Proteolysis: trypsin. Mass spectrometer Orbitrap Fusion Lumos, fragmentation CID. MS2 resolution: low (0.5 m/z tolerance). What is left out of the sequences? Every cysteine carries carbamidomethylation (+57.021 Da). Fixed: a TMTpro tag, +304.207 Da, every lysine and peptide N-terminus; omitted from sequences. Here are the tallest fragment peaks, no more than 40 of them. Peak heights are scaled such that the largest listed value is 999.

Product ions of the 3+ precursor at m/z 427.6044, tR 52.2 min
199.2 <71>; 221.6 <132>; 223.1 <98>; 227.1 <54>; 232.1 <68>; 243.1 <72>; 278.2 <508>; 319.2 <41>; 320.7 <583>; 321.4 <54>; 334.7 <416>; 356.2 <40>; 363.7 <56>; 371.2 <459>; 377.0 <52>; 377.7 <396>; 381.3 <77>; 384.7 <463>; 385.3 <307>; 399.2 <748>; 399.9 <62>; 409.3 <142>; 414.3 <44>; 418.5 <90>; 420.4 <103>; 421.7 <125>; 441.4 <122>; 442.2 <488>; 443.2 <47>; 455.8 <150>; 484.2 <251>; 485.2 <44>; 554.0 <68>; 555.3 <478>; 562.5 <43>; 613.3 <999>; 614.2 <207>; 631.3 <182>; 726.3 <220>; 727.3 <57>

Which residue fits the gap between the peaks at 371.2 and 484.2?
Delta = 113.0; match: leucine or isoleucine (L/I) (residue mass 113.1).

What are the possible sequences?
- HLIEIPVR: 99%

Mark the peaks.
221.6 [b1++], 278.2 [b2++], 334.7 [b3++], 363.7 [y6++], 371.2 [y3], 399.2 [b4++], 414.3 [a1], 420.4 [y7++], 421.7 [precursor-H2O+++], 442.2 [b1], 443.2 [b1 iso1], 455.8 [b5++], 484.2 [y4], 485.2 [y4 iso1], 554.0 [b7++], 555.3 [b2], 613.3 [y5], 614.2 [y5 iso1], 726.3 [y6], 727.3 [y6 iso1]

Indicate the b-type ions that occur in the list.
b1, b2, b3, b4, b5 and b7.